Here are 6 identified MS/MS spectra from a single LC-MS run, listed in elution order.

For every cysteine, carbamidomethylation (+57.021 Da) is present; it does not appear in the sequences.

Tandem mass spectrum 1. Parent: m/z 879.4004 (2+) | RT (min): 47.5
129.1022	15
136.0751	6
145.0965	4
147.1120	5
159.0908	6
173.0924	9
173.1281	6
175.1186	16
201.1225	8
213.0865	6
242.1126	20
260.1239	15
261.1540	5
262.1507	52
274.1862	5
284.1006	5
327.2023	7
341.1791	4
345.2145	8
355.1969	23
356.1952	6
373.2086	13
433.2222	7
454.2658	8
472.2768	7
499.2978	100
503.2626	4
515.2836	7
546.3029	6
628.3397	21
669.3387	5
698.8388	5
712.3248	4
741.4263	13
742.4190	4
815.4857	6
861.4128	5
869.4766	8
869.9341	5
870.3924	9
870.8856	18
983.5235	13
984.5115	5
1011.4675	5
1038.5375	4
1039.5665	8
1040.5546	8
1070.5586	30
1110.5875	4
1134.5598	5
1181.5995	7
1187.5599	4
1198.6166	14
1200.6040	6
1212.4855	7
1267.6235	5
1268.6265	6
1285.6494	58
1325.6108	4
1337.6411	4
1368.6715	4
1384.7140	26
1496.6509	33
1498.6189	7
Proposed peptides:
* RFEIPGCGEYATDSR [probable, 90%]
Mass error: +1.3 ppm; Residues whose order the peaks leave open: R1-E3, P5-E9, Y10-D13
Fragment ions:
129.1022	15	?
136.0751	6	imm(Y)
145.0965	4	?
147.1120	5	?
159.0908	6	?
173.0924	9	?
173.1281	6	?
175.1186	16	y1+
201.1225	8	?
213.0865	6	?
242.1126	20	?
260.1239	15	?
261.1540	5	?
262.1507	52	y2+
274.1862	5	?
284.1006	5	?
327.2023	7	?
341.1791	4	?
345.2145	8	?
355.1969	23	?
356.1952	6	?
373.2086	13	?
433.2222	7	b3+
454.2658	8	?
472.2768	7	?
499.2978	100	?
503.2626	4	?
515.2836	7	?
546.3029	6	b4+
628.3397	21	?
669.3387	5	?
698.8388	5	?
712.3248	4	y6+
741.4263	13	?
742.4190	4	?
815.4857	6	?
861.4128	5	?
869.4766	8	?
869.9341	5	?
870.3924	9	prec-H2O++
870.8856	18	prec-NH3++
983.5235	13	?
984.5115	5	?
1011.4675	5	?
1038.5375	4	?
1039.5665	8	?
1040.5546	8	?
1070.5586	30	?
1110.5875	4	?
1134.5598	5	?
1181.5995	7	?
1187.5599	4	?
1198.6166	14	?
1200.6040	6	?
1212.4855	7	y11+
1267.6235	5	?
1268.6265	6	?
1285.6494	58	?
1325.6108	4	?
1337.6411	4	?
1368.6715	4	?
1384.7140	26	?
1496.6509	33	b13+
1498.6189	7	?
Probably mixed in: TASIVSQSNQLEPGAVR/2 at m/z 878.96, with b2+ 173.0924, b3+ 260.1239, y2+ 274.1862, b4+ 373.2086, b5+ 472.2768, y5+ 499.2978, y6+ 628.3397, y7+ 741.4263, y9+ 983.5235, y10+ 1070.5586, y11+ 1198.6166, y12+ 1285.6494, y13+ 1384.7140

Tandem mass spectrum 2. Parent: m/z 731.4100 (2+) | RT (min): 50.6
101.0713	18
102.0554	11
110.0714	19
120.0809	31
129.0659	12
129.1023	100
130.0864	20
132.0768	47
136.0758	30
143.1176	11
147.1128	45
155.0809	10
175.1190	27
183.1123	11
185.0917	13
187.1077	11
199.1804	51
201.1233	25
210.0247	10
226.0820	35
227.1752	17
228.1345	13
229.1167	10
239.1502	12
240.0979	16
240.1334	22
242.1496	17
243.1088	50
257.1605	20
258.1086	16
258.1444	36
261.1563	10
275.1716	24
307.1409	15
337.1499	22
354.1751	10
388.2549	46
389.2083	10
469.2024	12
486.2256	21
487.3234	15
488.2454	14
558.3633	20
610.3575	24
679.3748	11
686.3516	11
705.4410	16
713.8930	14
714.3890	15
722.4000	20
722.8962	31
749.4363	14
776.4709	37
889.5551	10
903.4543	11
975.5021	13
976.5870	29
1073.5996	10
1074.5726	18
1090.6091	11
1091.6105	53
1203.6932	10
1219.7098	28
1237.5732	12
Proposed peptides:
* NQKDSIAFAVLQK [confident, 99%]
Mass error: +4.6 ppm; Residues whose order the peaks leave open: N1-Q2
Fragment ions:
101.0713	18	imm(Q)
102.0554	11	?
110.0714	19	?
120.0809	31	imm(F)
129.0659	12	?
129.1023	100	y1-H2O+
130.0864	20	y1-NH3+
132.0768	47	?
136.0758	30	?
143.1176	11	?
147.1128	45	y1+
155.0809	10	?
175.1190	27	?
183.1123	11	internal SI-H2O
185.0917	13	?
187.1077	11	?
199.1804	51	?
201.1233	25	internal SI
210.0247	10	?
226.0820	35	b2-NH3+
227.1752	17	?
228.1345	13	?
229.1167	10	?
239.1502	12	?
240.0979	16	?
240.1334	22	?
242.1496	17	internal LQ
243.1088	50	b2+
257.1605	20	y2-H2O+
258.1086	16	?
258.1444	36	y2-NH3+
261.1563	10	?
275.1716	24	y2+
307.1409	15	?
337.1499	22	?
354.1751	10	b3-NH3+
388.2549	46	y3+
389.2083	10	?
469.2024	12	b4-NH3+
486.2256	21	b4+
487.3234	15	y4+
488.2454	14	b9++
558.3633	20	y5+
610.3575	24	y11++
679.3748	11	?
686.3516	11	b6+
705.4410	16	y6+
713.8930	14	?
714.3890	15	?
722.4000	20	prec-H2O++
722.8962	31	prec-NH3++
749.4363	14	?
776.4709	37	y7+
889.5551	10	y8+
903.4543	11	?
975.5021	13	b9+
976.5870	29	y9+
1073.5996	10	y10-H2O+
1074.5726	18	b10+
1090.6091	11	?
1091.6105	53	y10+
1203.6932	10	?
1219.7098	28	y11+
1237.5732	12	?

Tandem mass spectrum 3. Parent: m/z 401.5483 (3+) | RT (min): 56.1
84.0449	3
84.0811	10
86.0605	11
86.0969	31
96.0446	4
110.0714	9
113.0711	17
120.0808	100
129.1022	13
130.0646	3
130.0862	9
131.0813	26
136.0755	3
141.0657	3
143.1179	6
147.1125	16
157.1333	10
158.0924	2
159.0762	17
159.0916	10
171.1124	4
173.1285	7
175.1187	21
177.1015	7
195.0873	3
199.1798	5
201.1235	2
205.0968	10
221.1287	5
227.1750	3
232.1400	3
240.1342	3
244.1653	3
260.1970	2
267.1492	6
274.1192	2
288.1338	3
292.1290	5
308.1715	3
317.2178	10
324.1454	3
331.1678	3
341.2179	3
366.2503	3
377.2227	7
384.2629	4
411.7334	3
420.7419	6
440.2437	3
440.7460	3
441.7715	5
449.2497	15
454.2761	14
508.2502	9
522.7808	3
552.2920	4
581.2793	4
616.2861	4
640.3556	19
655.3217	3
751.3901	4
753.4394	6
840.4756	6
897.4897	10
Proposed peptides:
* GTFGSLWHGIK [confident, 99%]
Mass error: -1.1 ppm; Residues whose order the peaks leave open: G1-T2
Fragment ions:
84.0449	3	?
84.0811	10	imm(K-NH3)
86.0605	11	?
86.0969	31	imm(L/I)
96.0446	4	?
110.0714	9	imm(H)
113.0711	17	?
120.0808	100	imm(F)
129.1022	13	y1-H2O+
130.0646	3	?
130.0862	9	y1-NH3+
131.0813	26	a2+
136.0755	3	?
141.0657	3	b2-H2O+
143.1179	6	internal GI-CO
147.1125	16	y1+
157.1333	10	?
158.0924	2	?
159.0762	17	b2+
159.0916	10	imm(W)
171.1124	4	internal GI
173.1285	7	internal SL-CO
175.1187	21	?
177.1015	7	internal FG-CO
195.0873	3	internal HG
199.1798	5	?
201.1235	2	internal SL
205.0968	10	internal FG
221.1287	5	?
227.1750	3	?
232.1400	3	?
240.1342	3	?
244.1653	3	?
260.1970	2	y2+
267.1492	6	?
274.1192	2	internal FGS-H2O
288.1338	3	b3-H2O+
292.1290	5	internal FGS
308.1715	3	internal HGI
317.2178	10	y3+
324.1454	3	internal WH
331.1678	3	?
341.2179	3	?
366.2503	3	?
377.2227	7	y6++
384.2629	4	?
411.7334	3	y7-H2O++
420.7419	6	y7++
440.2437	3	y8-H2O++
440.7460	3	y8-H2O++ M+1
441.7715	5	?
449.2497	15	y8++
454.2761	14	y4+
508.2502	9	?
522.7808	3	y9++
552.2920	4	?
581.2793	4	?
616.2861	4	?
640.3556	19	y5+
655.3217	3	?
751.3901	4	?
753.4394	6	y6+
840.4756	6	y7+
897.4897	10	y8+

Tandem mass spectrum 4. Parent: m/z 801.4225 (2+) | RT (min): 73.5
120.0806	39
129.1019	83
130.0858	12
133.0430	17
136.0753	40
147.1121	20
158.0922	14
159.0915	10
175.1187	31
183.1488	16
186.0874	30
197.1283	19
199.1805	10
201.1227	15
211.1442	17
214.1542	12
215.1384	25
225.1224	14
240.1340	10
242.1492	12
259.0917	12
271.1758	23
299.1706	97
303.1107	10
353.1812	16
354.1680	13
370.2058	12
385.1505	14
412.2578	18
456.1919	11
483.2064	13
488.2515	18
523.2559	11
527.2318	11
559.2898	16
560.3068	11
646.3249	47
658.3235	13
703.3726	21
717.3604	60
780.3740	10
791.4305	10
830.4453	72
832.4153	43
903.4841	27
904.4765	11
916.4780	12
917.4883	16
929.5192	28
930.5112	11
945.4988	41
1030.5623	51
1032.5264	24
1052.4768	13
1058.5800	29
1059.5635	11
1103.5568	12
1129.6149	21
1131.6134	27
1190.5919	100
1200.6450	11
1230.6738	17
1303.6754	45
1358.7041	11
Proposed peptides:
* NALICTVLASAGQQR [confident, 99%]
Mass error: -3.2 ppm; Residues whose order the peaks leave open: N1-A2, G12-Q14
Fragment ions:
120.0806	39	?
129.1019	83	?
130.0858	12	?
133.0430	17	imm(C(cam))
136.0753	40	?
147.1121	20	?
158.0922	14	a2+
159.0915	10	?
175.1187	31	y1+
183.1488	16	?
186.0874	30	b2+
197.1283	19	?
199.1805	10	?
201.1227	15	internal TV
211.1442	17	?
214.1542	12	?
215.1384	25	?
225.1224	14	?
240.1340	10	?
242.1492	12	?
259.0917	12	?
271.1758	23	a3+
299.1706	97	b3+
303.1107	10	?
353.1812	16	?
354.1680	13	?
370.2058	12	?
385.1505	14	?
412.2578	18	b4+
456.1919	11	?
483.2064	13	?
488.2515	18	y4+
523.2559	11	?
527.2318	11	?
559.2898	16	y5+
560.3068	11	?
646.3249	47	y6+
658.3235	13	?
703.3726	21	?
717.3604	60	y7+
780.3740	10	?
791.4305	10	?
830.4453	72	y8+
832.4153	43	?
903.4841	27	?
904.4765	11	?
916.4780	12	?
917.4883	16	?
929.5192	28	y9+
930.5112	11	?
945.4988	41	?
1030.5623	51	y10+
1032.5264	24	?
1052.4768	13	?
1058.5800	29	?
1059.5635	11	?
1103.5568	12	?
1129.6149	21	?
1131.6134	27	?
1190.5919	100	y11+
1200.6450	11	?
1230.6738	17	?
1303.6754	45	y12+
1358.7041	11	?

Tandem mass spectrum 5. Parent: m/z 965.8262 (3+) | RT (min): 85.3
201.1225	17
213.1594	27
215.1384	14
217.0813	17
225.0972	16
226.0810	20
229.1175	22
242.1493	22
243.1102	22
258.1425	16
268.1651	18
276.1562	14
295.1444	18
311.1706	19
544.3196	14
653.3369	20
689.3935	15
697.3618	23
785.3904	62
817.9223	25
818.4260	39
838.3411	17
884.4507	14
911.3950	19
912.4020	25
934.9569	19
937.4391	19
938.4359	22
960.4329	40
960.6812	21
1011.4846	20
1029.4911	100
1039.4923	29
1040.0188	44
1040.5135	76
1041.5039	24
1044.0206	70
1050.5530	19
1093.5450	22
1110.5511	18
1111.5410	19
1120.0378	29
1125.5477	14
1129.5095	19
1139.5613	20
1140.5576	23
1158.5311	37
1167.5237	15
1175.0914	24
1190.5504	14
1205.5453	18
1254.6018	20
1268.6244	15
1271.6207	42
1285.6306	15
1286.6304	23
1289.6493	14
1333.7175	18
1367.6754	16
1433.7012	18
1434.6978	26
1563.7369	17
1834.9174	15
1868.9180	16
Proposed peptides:
* IVMSLLCPIGPESNILEPNEMFVHR [probable, 90%]
Mass error: +2.6 ppm; Residues whose order the peaks leave open: I1-V2, M3-L5, P8-I9, G10-I15, P18-R25
Fragment ions:
201.1225	17	?
213.1594	27	b2+
215.1384	14	?
217.0813	17	?
225.0972	16	?
226.0810	20	?
229.1175	22	?
242.1493	22	?
243.1102	22	?
258.1425	16	?
268.1651	18	internal PIG
276.1562	14	?
295.1444	18	?
311.1706	19	?
544.3196	14	b5+
653.3369	20	?
689.3935	15	?
697.3618	23	?
785.3904	62	?
817.9223	25	?
818.4260	39	?
838.3411	17	?
884.4507	14	?
911.3950	19	?
912.4020	25	?
934.9569	19	y16++
937.4391	19	?
938.4359	22	?
960.4329	40	?
960.6812	21	?
1011.4846	20	y8-H2O+
1029.4911	100	y8+
1039.4923	29	?
1040.0188	44	y18++
1040.5135	76	y18++ M+1
1041.5039	24	?
1044.0206	70	?
1050.5530	19	?
1093.5450	22	?
1110.5511	18	?
1111.5410	19	y19-NH3++
1120.0378	29	y19++
1125.5477	14	?
1129.5095	19	?
1139.5613	20	?
1140.5576	23	?
1158.5311	37	y9+
1167.5237	15	?
1175.0914	24	?
1190.5504	14	?
1205.5453	18	?
1254.6018	20	y10-NH3+
1268.6244	15	?
1271.6207	42	y10+
1285.6306	15	?
1286.6304	23	?
1289.6493	14	?
1333.7175	18	?
1367.6754	16	y11-NH3+
1433.7012	18	?
1434.6978	26	?
1563.7369	17	?
1834.9174	15	?
1868.9180	16	y16+

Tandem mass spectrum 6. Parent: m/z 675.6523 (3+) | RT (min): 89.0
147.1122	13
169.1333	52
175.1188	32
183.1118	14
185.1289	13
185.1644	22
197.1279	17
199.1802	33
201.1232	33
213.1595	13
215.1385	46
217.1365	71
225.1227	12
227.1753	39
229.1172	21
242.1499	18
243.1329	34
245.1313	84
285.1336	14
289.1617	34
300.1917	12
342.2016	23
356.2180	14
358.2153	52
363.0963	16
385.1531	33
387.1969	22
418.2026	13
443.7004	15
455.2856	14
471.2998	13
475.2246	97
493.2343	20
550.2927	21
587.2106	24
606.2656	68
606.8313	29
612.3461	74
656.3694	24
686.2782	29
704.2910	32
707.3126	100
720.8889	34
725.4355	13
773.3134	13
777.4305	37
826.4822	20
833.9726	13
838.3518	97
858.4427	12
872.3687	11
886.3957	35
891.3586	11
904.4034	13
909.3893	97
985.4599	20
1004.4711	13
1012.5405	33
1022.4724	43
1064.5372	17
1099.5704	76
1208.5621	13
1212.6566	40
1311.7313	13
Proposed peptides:
* ELCSDVISVLAMTMGENR [confident, 99%]
Mass error: -1.3 ppm; Residues whose order the peaks leave open: E1-L2, C3-V6
Fragment ions:
147.1122	13	?
169.1333	52	?
175.1188	32	y1+
183.1118	14	internal IS-H2O
185.1289	13	internal LA
185.1644	22	internal VI-CO
197.1279	17	?
199.1802	33	?
201.1232	33	internal IS
213.1595	13	internal VI
215.1385	46	a2+
217.1365	71	?
225.1227	12	b2-H2O+
227.1753	39	?
229.1172	21	?
242.1499	18	?
243.1329	34	b2+
245.1313	84	?
285.1336	14	?
289.1617	34	y2+
300.1917	12	internal VIS
342.2016	23	?
356.2180	14	?
358.2153	52	?
363.0963	16	internal CSD
385.1531	33	b3-H2O+
387.1969	22	?
418.2026	13	y3+
443.7004	15	?
455.2856	14	?
471.2998	13	?
475.2246	97	y4+
493.2343	20	?
550.2927	21	?
587.2106	24	b5-H2O+
606.2656	68	y5+
606.8313	29	?
612.3461	74	?
656.3694	24	?
686.2782	29	b6-H2O+
704.2910	32	b6+
707.3126	100	y6+
720.8889	34	?
725.4355	13	?
773.3134	13	?
777.4305	37	?
826.4822	20	?
833.9726	13	?
838.3518	97	y7+
858.4427	12	?
872.3687	11	?
886.3957	35	b8-H2O+
891.3586	11	?
904.4034	13	b8+
909.3893	97	y8+
985.4599	20	b9-H2O+
1004.4711	13	y9-H2O+
1012.5405	33	?
1022.4724	43	y9+
1064.5372	17	?
1099.5704	76	?
1208.5621	13	y11+
1212.6566	40	?
1311.7313	13	?
Probably mixed in: LMLLLEVISGETLPKPDR/3 at m/z 675.39, with b2+ 245.1313, b3+ 358.2153, y3+ 387.1969, b4+ 471.2998, y5+ 612.3461, y9+ 1012.5405, y10+ 1099.5704, y11+ 1212.6566, y12+ 1311.7313

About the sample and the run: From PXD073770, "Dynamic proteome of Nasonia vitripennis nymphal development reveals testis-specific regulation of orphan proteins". Material from Nasonia vitripennis was analysed. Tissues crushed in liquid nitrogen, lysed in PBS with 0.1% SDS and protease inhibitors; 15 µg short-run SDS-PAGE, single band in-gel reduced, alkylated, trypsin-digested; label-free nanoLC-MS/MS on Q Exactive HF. Digested with trypsin. Acquisition instrument: Q Exactive HF.